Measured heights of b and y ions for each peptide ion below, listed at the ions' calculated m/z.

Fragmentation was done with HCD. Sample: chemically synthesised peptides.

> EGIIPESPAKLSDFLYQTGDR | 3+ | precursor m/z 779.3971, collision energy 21
962.476 = 999 = y17++
300.155 = 339 = b3
413.239 = 189 = b4
739.337 = 106 = y6
1019.018 = 95 = y18++
576.274 = 50 = y5
849.428 = 48 = y15++
187.071 = 45 = b2
448.215 = 34 = y4
805.912 = 31 = y14++
370.172 = 28 = y6++
852.421 = 27 = y7
913.950 = 26 = y16++
347.167 = 23 = y3
799.427 = 22 = b15++
999.489 = 21 = y8
175.119 = 17 = y1
742.885 = 16 = b14++
669.351 = 13 = b13++
1114.516 = 10 = y9
726.367 = 9 = b7
426.714 = 8 = y7++
880.959 = 8 = b16++
611.838 = 8 = b12++
995.512 = 7 = b18++
944.988 = 7 = b17++
510.292 = 6 = b5
757.386 = 5 = y13++
639.335 = 5 = b6
1201.548 = 5 = y10
500.248 = 5 = y8++
568.322 = 4 = b11++
288.640 = 4 = y5++
290.146 = 3 = y2
224.611 = 3 = y4++

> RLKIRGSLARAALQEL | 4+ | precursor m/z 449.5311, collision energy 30
555.341 = 999 = b15+++
512.327 = 933 = b14+++
469.640 = 552 = b13+++
132.102 = 271 = y1
431.946 = 186 = b12+++
547.005 = 67 = y15+++
334.240 = 24 = b5++
800.462 = 15 = y7
261.145 = 15 = y2
703.957 = 14 = b13++
498.327 = 13 = b9++
384.588 = 13 = b10+++
408.267 = 8 = b11+++
647.415 = 6 = b12++
362.751 = 5 = b6++

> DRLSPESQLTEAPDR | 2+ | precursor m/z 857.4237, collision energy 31
799.910 = 999 = y14++
175.119 = 405 = y1
458.236 = 356 = y4
1539.729 = 277 = b14
1256.612 = 252 = b11
1242.596 = 152 = y11
1016.501 = 132 = y9
1327.649 = 125 = b12
698.347 = 119 = b6
272.135 = 86 = b2
1329.628 = 80 = y12
1442.712 = 77 = y13
387.199 = 67 = y3
621.802 = 62 = y11++
688.326 = 53 = y6
472.251 = 49 = b4
801.410 = 41 = y7
913.437 = 34 = b8
385.219 = 32 = b3
1145.543 = 27 = y10
587.278 = 26 = y5
1127.569 = 22 = b10
785.379 = 21 = b7
1424.702 = 20 = b13
1026.521 = 16 = b9
929.469 = 15 = y8
564.288 = 13 = b10++